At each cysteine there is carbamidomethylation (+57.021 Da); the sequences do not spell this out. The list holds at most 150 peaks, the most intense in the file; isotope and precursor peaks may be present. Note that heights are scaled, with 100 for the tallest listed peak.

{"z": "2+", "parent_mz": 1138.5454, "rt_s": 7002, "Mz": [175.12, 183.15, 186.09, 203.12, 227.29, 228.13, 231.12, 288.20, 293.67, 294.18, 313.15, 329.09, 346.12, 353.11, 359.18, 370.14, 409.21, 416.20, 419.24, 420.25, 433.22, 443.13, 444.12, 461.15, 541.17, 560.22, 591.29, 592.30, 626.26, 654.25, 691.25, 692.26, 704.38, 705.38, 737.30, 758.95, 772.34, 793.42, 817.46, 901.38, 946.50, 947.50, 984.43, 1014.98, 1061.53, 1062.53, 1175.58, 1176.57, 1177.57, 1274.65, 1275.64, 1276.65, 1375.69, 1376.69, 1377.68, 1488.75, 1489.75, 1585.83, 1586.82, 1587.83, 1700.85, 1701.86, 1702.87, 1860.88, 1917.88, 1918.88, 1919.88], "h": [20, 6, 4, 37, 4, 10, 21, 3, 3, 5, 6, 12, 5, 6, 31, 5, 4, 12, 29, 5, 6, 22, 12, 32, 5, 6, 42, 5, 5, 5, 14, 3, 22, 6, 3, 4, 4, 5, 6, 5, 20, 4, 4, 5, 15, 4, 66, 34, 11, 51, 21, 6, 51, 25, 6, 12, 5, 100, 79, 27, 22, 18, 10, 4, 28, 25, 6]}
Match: MVQGCDPLTVNDELLGDMLR [secure, 99%]
Modified residues: only the fixed ones
Theoretical neutral mass: 2275.0647 Da
Mass error: +5.1 ppm
Explained intensity: 88%
Cleavages seen: 17 of 19
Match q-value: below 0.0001
Taxon: Paracoccus denitrificans
Observed mass: 2275.076 Da
Residues the ladder does not order: M1-V2, G16-D17
Interpreted peaks: 175.12 -> y(1), 288.20 -> y(2), 419.24 -> y(3), 591.29 -> y(5), 704.38 -> y(6), 817.46 -> y(7), 946.50 -> y(8), 1061.53 -> y(9), 1175.58 -> y(10), 1274.65 -> y(11), 1375.69 -> y(12), 1488.75 -> y(13), 1585.83 -> y(14), 793.42 -> y(14)^2, 1700.85 -> y(15), 1860.88 -> y(16), 1917.88 -> y(17), 231.12 -> b(2), 359.18 -> b(3), 416.20 -> b(4), 691.25 -> b(6), 901.38 -> b(8), 1014.98 -> y(18)-NH3^2, 984.43 -> b(9)-H2O, 203.12 -> a(2), 186.09 -> int QG, 228.13 -> int VQ, 346.12 -> int QGC, 461.15 -> int QGCD, 420.25 -> y(3) iso1, 592.30 -> y(5) iso1, 692.26 -> b(6) iso1, 705.38 -> y(6) iso1, 947.50 -> y(8) iso1, 1062.53 -> y(9) iso1, 1176.57 -> y(10) iso1, 1177.57 -> y(10) iso2, 1275.64 -> y(11) iso1, 1276.65 -> y(11) iso2, 1376.69 -> y(12) iso1, 1489.75 -> y(13) iso1, 1586.82 -> y(14) iso1, 1587.83 -> y(14) iso2, 1701.86 -> y(15) iso1, 1702.87 -> y(15) iso2, 1918.88 -> y(17) iso1, 1919.88 -> y(17) iso2

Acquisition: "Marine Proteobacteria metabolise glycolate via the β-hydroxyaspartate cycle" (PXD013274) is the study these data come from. The sample was sourced from Paracoccus denitrificans PD1222. Sample conditions: strain: PD1222; material: cells; time: mid-exponential phase; extract: SDS lysate, tryptic peptides (SP3). Proteolysis was carried out with trypsin. The peptides were measured on Q Exactive.